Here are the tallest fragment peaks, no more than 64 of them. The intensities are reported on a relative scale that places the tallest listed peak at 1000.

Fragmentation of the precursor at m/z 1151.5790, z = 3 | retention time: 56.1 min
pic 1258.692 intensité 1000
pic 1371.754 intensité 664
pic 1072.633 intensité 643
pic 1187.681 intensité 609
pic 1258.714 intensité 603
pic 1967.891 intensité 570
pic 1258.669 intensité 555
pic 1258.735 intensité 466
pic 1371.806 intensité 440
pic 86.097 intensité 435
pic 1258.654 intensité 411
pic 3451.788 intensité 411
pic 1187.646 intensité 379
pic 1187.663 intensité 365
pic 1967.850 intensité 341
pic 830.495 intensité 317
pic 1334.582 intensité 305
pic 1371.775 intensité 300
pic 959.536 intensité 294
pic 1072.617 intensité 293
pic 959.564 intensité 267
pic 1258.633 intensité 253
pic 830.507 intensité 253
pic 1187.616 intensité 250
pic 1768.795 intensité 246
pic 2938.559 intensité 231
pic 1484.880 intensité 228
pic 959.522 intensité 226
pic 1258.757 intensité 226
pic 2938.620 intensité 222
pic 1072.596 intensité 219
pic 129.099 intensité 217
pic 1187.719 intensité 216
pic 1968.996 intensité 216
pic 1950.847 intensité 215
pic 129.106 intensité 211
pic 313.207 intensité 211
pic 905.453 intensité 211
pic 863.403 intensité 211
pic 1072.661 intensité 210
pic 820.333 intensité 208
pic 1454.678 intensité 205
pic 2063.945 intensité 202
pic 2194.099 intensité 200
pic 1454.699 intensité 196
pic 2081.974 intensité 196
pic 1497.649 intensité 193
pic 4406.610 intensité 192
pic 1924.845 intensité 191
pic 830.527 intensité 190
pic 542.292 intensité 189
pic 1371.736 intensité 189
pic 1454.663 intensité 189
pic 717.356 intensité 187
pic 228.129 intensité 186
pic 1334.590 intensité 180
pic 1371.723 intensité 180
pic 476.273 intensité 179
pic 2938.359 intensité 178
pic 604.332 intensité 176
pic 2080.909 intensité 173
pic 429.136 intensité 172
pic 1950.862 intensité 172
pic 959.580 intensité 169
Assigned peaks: 86.097 imm. L/I; 604.332 y5; 830.507 y7; 905.453 b8; 959.564 y8; 1072.633 y9; 1187.663 y10; 1258.692 y11; 1334.590 b12; 1371.775 y12; 1484.880 y13; 1497.649 b13; 1768.795 b16; 1950.862 b18-H2O; 2063.945 b19-H2O; 2081.974 b19; 2938.559 y26
Putative IDs:
1. (carb)-LAEGTPHRPGC(cam)DYLGTAELLADLELIQTSLR (outside chance, 15%)
2. (carb)-LAEGTPHRPGC(cam)DYLGTAELIADLELIQTSLR (outside chance, 15%)
These differ only by I and L, which have the same mass.

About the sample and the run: Source organism: Streptomyces globisporus. Sample details: material: mycelium; setting: rhizosphere isolate of wild medicinal plants; medium: ISP-4 broth; time: 3 days growth; extract: intracellular proteins, tryptic digest. The proteins were cleaved with trypsin. The instrument in this experiment was TripleTOF 5600.